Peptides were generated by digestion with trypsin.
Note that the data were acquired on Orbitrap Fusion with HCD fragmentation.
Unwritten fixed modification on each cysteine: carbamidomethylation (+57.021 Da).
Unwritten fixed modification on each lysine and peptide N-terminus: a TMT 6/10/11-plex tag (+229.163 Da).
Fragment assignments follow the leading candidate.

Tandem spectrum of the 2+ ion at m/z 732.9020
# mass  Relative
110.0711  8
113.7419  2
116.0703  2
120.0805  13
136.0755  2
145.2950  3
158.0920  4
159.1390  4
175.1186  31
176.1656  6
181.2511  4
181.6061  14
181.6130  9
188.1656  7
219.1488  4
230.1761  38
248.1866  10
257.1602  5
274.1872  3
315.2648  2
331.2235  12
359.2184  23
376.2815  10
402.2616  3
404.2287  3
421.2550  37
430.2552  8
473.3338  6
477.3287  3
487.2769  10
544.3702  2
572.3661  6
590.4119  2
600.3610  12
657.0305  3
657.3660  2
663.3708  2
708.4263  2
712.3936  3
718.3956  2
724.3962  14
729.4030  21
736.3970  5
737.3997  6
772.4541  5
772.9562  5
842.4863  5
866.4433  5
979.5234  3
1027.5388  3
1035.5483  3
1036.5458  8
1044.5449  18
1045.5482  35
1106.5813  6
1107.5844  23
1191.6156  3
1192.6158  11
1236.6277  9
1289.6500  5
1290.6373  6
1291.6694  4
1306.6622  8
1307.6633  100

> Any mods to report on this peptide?
No modifications to list.

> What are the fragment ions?
- imm(F), 120.0805
- y1-NH3, 158.0920
- y1, 175.1186
- y2-NH3, 257.1602
- y2, 274.1872
- a1, 331.2235
- b1, 359.2184
- a2, 402.2616
- y3-NH3, 404.2287
- y3, 421.2550
- b2, 430.2552
- b3, 487.2769
- a4, 572.3661
- b4, 600.3610
- y6-H2O, 718.3956
- prec-NH3++, 724.3962
- b5, 729.4030
- y6, 736.3970
- b6, 842.4863
- y9, 1035.5483
- b8, 1044.5449
- y10, 1106.5813
- b9, 1191.6156

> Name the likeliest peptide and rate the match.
{"EAGIELSDFVR": "very high, 99%"}